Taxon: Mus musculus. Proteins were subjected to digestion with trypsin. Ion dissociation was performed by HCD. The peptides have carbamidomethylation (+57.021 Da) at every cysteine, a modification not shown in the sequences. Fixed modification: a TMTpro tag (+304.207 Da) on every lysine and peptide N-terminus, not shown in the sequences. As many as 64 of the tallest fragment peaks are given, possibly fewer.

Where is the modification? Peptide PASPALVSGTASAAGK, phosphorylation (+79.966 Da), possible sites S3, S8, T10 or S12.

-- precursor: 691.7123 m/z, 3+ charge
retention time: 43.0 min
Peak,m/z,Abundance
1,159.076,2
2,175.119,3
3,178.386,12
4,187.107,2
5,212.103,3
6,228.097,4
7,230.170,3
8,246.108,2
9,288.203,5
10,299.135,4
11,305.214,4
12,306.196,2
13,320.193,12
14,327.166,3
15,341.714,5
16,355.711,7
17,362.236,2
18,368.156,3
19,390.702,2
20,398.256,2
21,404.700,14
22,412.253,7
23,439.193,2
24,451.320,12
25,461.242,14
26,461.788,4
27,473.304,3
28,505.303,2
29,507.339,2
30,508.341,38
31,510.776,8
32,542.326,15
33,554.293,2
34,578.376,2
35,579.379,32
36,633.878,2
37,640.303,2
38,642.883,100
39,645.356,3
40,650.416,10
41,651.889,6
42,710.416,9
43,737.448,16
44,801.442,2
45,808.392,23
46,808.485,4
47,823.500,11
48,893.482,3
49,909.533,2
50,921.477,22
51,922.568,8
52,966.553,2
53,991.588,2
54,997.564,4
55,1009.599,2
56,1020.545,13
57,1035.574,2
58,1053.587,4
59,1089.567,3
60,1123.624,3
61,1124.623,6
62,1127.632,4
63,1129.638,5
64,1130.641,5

S3, not S8, is consistent with b5 at 808.392, b6 at 921.477 and b7 at 1020.545. b5 at 808.392, b6 at 921.477 and b7 at 1020.545 can be explained by S3 but not by T10. On the basis of y5 at 737.448, b5 at 808.392 and b6 at 921.477, the site that fits is S3, not S12. The modification is assigned to S3: PAS(ph)PALVSGTASAAGK.

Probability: 99%
Ions assigned:
159.076	int GT
187.107	int VS
228.097	int SGT-H2O
246.108	int SGT
305.214	cleaved tag
451.320	y1
473.304	b2
508.341	y2
542.326	b3-H3PO4
579.379	y3
640.303	b3
650.416	y4
710.416	b5-H3PO4
737.448	y5
808.392	b5
808.485	y6
823.500	b6-H3PO4
893.482	a6
909.533	y7
921.477	b6
922.568	b7-H3PO4
966.553	y8
1009.599	b8-H3PO4
1020.545	b7
1035.574	y9-H2O
1053.587	y9
1089.567	b8-H2O